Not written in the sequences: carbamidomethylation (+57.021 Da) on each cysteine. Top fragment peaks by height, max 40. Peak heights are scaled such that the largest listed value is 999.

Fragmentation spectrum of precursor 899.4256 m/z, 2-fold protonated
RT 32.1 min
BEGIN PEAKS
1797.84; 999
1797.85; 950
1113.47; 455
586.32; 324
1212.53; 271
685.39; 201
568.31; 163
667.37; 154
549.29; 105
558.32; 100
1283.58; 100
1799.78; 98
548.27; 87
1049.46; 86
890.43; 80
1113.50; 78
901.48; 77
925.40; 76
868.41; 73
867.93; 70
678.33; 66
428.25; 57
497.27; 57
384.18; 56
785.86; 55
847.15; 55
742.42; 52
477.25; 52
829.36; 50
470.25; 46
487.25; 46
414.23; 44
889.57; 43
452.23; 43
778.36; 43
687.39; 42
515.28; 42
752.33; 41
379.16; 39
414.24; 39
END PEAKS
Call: AGVSSLAVGMM(ox)TEGTTNR
Conf.: very likely, 85%
PTMs: oxidation on M11
Molecular formula: C71H124N22O28S2
Monoisotopic mass: 1796.8397 Da
Matched intensity: 62%
Cleavages seen: 8 of 17
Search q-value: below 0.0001
From protein: M16 family peptidase (CCNA_02661, A0A0H3CB39)
Location: 543-560
Protein's organism: Caulobacter vibrioides
Ion assignments: p+ 1797.84 | y10+ 1113.47 | b7+ 586.32 | y11+ 1212.53 | b8+ 685.39 | b7-H2O+ 568.31 | b8-H2O+ 667.37 | a7+ 558.32 | y12+ 1283.58 | y5+ 548.27 | y10-CH4SO+ 1049.46 | p-H2O++ 890.43 | y8+ 925.40 | b6-H2O+ 497.27 | b5-H2O+ 384.18 | y15++ 785.86 | b9+ 742.42 | y7+ 778.36 | b6+ 515.28

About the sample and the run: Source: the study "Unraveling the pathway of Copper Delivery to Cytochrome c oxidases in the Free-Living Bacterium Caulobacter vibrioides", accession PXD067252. Organism of origin: Caulobacter vibrioides NA1000. The sample: strain: NA1000; material: whole cells. Proteins were digested with trypsin. Which instrument? timsTOF Pro.